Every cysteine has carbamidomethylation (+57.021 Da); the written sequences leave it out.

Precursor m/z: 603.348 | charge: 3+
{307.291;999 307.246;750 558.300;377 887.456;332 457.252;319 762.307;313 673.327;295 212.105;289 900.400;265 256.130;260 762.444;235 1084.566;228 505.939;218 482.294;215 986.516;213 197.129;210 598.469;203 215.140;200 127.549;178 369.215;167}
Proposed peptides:
- AASVVALLPVTLDTPANR (90%)
Chemical formula: C80H138N22O25
Calculated monoisotopic mass: 1807.0203 Da
Share of listed intensity explained: 29%
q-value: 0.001
Observed mass: 1807.022 Da
Ion assignments: 212.105 b3-H2O, 457.252 y4, 558.300 y5, 673.327 y6, 887.456 y8, 986.516 y9

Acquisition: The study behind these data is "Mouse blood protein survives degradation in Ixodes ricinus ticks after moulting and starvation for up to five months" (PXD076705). The sample analysed here came from Ixodes ricinus. The study asks whether mouse blood proteins taken up by Ixodes ricinus larvae persist through moulting into nymphs and during later starvation, which is relevant to alpha-Gal sensitisation by ticks. Larvae were fed on mice and moulted into nymphs, and pooled nymphs were analysed at 0, 10 and 20 weeks of starvation. Unfed larvae served as the negative control. Experimental condition: material: whole tick protein extract (pooled ticks). Proteins were subjected to digestion with trypsin. Precursors were fragmented using HCD; instrument: Q Exactive HF.